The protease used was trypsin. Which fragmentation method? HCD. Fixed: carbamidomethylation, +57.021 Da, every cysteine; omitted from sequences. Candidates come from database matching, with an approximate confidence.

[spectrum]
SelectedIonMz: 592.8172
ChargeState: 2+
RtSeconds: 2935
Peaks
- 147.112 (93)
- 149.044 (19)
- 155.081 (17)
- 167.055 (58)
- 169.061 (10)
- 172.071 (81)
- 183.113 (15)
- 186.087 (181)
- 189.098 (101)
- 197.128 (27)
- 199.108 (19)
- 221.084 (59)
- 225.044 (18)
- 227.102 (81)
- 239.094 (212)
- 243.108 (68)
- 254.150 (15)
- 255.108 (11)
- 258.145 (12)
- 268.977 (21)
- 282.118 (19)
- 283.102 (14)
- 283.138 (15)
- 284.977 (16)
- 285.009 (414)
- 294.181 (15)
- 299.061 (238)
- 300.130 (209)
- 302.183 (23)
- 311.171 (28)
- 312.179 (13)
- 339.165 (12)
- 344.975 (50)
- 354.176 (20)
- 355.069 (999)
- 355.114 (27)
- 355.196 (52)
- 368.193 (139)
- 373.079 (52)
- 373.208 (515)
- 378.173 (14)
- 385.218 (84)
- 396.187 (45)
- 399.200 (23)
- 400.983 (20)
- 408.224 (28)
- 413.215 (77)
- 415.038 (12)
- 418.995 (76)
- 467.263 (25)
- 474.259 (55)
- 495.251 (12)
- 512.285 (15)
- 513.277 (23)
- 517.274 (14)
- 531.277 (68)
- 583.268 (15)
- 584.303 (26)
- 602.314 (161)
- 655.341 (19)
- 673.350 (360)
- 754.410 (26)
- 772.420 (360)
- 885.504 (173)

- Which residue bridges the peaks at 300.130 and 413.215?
  The residue matching the gap of 113.085 is leucine or isoleucine (L/I), residue mass 113.084.

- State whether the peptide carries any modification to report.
  No, nothing to report.

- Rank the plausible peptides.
  GGGQIVAAGTPEK
How sure: 0.99

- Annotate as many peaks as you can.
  [(147.112, "y1"), (172.071, "b3"), (186.087, "int. GQ"), (199.108, "int. TP"), (227.102, "int. PE"), (243.108, "int. GGQ"), (258.145, "y2-H2O"), (282.118, "b4-H2O"), (283.102, "b4-NH3"), (300.130, "b4"), (355.196, "y3-H2O"), (373.208, "y3"), (385.218, "a5"), (396.187, "b5-NH3"), (413.215, "b5"), (474.259, "y4"), (495.251, "b6-NH3"), (512.285, "b6"), (531.277, "y5"), (584.303, "prec-NH3++"), (602.314, "y6"), (655.341, "y7-H2O"), (673.350, "y7"), (754.410, "y8-H2O"), (772.420, "y8"), (885.504, "y9")]

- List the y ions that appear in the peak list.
  y1, y3, y4, y5, y6, y7, y8 and y9.

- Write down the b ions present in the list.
  b3, b4, b5 and b6.

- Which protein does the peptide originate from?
  UvrABC system protein A (B9G79_07030, A0A1Z3N784, Bdellovibrio bacteriovorus), residues 836 to 848.

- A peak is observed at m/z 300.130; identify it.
  m/z 300.130 = b4; the first 4 residues (GGGQ), charge 1+.